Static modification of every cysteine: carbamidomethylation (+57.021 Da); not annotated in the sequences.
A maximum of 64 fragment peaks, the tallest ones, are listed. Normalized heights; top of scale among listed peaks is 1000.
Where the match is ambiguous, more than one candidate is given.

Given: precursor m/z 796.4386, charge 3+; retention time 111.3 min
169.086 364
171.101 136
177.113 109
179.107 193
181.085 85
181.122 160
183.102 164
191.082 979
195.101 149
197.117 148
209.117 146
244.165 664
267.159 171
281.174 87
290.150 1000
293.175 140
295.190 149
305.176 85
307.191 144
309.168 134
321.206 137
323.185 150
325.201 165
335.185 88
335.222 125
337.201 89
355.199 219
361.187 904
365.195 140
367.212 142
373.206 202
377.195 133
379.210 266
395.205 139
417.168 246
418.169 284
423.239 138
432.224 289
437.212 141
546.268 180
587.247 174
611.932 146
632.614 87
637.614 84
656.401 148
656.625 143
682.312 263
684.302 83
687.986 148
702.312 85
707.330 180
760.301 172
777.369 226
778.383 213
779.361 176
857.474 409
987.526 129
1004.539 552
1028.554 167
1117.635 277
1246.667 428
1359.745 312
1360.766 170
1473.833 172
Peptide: [+43.0058]-FVAAGGLQQLLEIFNSGILEPK
Confidence: very high, 99%
Formula: C110H175N27O32
Matched intensity: 47%
Cleavages seen: 13 of 21
Protein: Ubiquitin carboxyl-terminal hydrolase 34 (USP34, Q70CQ2)
Species: Homo sapiens
Order not fixed by the main ion series: L7-L10, N15-S16, G17-L19, P21-K22
Assigned peaks: 244.165 [y2 +PK]; 373.206 [y3 +E]; 656.401 [y6 +GIL]; 857.474 [y8 +NS]; 1004.539 [y9 +F]; 1117.635 [y10 +I]; 1246.667 [y11 +E]; 1359.745 [y12 +L]; 191.082 [b1 +[+43.0058]-F]; 290.150 [b2 +V]; 361.187 [b3 +A]; 432.224 [b4 +A]; 546.268 [b6 +GG]; 1028.554 [b10]; 355.199 [y3-H2O]

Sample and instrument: Taxonomy: Homo sapiens. Experimental condition: strain: U2OS; treatment: untreated; time: 0 h; extract: His10-SUMO-2 conjugate purification (denaturing). Enzyme: trypsin. Precursors were fragmented using HCD.